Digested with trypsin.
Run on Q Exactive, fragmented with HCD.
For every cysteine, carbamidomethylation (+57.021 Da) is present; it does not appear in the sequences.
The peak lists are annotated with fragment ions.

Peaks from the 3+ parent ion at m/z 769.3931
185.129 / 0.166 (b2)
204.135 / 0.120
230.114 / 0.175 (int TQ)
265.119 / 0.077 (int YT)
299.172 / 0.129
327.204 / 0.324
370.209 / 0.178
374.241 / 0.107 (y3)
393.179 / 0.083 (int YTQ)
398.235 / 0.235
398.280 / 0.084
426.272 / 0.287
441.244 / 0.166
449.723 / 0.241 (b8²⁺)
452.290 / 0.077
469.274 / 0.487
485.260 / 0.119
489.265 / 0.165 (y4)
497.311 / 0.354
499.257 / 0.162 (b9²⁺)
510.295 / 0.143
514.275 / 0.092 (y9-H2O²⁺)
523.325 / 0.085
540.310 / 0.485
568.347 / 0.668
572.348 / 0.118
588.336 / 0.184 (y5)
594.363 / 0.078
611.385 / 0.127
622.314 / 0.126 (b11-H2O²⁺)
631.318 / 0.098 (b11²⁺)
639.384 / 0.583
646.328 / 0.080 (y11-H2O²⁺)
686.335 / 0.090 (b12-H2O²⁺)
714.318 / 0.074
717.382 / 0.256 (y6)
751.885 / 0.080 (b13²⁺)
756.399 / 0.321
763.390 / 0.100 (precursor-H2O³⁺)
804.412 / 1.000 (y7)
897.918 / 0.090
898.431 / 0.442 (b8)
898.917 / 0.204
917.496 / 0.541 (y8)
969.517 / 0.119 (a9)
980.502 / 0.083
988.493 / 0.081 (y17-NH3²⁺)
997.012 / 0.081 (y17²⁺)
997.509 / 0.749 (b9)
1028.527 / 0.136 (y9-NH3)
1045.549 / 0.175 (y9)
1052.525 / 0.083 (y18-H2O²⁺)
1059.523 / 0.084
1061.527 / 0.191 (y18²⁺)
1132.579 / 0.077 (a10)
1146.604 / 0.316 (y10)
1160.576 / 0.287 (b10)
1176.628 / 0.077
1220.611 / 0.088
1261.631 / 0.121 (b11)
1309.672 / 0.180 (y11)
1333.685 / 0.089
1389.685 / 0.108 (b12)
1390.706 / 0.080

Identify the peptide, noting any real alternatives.
ALEGERNQVYTQLSEVDQVK
Assignment confidence: very strong, 99%
Other contenders: none

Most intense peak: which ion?
m/z 804.412 is assigned as y7, that is, the last 7 residues (SEVDQVK), charge 1+.

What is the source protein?
Melanoma inhibitory activity protein 2 (Mia2, Q91ZV0), residues 923 to 942.

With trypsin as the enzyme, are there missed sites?
Cleavage was missed after R6, for a total of 1.

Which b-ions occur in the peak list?
b2, b8, b9, b10, b11, b12 and b13.